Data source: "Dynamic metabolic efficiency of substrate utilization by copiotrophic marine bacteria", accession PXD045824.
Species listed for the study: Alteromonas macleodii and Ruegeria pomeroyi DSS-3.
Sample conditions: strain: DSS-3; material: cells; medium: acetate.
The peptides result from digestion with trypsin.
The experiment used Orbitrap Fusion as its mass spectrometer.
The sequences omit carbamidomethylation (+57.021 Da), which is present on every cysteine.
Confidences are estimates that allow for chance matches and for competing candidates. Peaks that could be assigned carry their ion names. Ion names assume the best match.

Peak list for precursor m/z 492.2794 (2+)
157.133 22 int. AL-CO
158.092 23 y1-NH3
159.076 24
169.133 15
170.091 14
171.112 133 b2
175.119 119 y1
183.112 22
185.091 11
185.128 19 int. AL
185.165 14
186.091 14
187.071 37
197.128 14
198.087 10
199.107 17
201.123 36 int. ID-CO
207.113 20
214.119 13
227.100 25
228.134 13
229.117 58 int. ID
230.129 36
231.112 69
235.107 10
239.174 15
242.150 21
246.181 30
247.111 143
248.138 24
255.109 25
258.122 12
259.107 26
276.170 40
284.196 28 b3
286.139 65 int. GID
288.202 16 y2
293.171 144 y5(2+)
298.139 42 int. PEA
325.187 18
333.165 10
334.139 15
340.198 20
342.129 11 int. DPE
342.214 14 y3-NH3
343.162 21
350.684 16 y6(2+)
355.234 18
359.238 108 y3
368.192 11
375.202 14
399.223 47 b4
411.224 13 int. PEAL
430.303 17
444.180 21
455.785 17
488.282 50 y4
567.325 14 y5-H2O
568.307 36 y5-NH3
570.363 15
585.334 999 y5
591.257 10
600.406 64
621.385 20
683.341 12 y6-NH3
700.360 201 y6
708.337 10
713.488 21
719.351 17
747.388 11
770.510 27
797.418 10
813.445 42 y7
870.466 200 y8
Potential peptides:
1. LGIDPEALR, very strong
Modified residues: none | Precursor mass error: -0.5 ppm | Share of listed intensity explained: 69% | Bonds covered: 8 of 8 | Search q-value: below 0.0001 | Organism: Ruegeria pomeroyi | Precursor neutral mass: 982.544 Da